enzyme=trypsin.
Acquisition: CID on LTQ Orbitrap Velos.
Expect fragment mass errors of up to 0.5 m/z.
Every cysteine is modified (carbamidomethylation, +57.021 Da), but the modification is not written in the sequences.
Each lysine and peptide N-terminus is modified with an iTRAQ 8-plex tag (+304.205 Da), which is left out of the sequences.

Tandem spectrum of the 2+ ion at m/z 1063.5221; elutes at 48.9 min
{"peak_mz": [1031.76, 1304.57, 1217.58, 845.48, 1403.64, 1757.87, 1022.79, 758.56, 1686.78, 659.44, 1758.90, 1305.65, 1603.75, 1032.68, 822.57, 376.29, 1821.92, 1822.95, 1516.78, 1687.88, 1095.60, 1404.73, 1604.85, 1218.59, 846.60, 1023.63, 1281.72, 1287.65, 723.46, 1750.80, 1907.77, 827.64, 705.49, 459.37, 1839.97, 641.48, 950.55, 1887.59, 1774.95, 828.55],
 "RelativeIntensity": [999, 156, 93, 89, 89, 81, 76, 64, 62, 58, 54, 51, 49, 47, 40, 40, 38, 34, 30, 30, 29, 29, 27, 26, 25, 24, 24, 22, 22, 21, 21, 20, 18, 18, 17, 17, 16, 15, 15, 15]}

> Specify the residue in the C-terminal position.
Arginine (R).

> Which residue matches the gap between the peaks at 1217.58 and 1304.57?
The gap amounts to 86.99; the matching residue is serine (S) at residue mass 87.03.

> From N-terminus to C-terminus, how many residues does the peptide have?
17 residues in total.

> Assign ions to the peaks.
659.44	y5
845.48	y7
1031.76	y9
1217.58	y11
1304.57	y12
1403.64	y13
1516.78	y14
1603.75	y15
1750.80	y16
376.29	b1
723.46	b4
822.57	b5
1095.60	b8
1281.72	b10
1287.65	y12-NH3
705.49	b4-H2O
1821.92	b15-NH3
846.60	y7 13C
1032.68	y9 13C
1218.59	y11 13C
1305.65	y12 13C
1404.73	y13 13C
1604.85	y15 13C
1822.95	b15-NH3 13C

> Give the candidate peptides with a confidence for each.
#1 AM[Oxidation]SLVSGEGEGEQNEIR - confident, 99%

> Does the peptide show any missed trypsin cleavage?
No.